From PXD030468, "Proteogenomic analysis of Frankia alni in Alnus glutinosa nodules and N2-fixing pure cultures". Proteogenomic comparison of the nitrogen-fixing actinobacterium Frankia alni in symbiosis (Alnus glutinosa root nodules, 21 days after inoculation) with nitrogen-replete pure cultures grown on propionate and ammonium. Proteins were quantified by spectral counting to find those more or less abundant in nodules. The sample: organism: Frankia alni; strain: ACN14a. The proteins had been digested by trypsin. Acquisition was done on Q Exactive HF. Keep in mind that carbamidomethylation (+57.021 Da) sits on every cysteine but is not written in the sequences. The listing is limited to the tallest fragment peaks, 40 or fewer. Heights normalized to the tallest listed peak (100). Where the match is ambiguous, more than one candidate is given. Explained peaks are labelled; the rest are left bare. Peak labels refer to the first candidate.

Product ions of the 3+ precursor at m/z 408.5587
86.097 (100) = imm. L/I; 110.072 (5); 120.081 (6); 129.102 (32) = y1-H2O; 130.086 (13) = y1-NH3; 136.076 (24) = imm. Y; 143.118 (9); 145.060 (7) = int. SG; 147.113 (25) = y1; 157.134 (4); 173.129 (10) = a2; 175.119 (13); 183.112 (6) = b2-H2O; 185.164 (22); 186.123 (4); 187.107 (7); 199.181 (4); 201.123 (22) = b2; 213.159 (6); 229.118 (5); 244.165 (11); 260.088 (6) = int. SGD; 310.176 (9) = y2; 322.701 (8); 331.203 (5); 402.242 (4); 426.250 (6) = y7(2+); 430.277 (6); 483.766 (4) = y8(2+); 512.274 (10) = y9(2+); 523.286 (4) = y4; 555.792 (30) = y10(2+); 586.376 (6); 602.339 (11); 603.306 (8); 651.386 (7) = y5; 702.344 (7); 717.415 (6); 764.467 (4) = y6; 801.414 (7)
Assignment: ISGDSLKNVYK
Estimated probability: 99%
Next best: n/a
Modified residues: none; Monoisotopic mass: 1222.6558 Da; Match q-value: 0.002; Precursor neutral mass: 1222.654 Da; Stretches of unproven order: N8-V9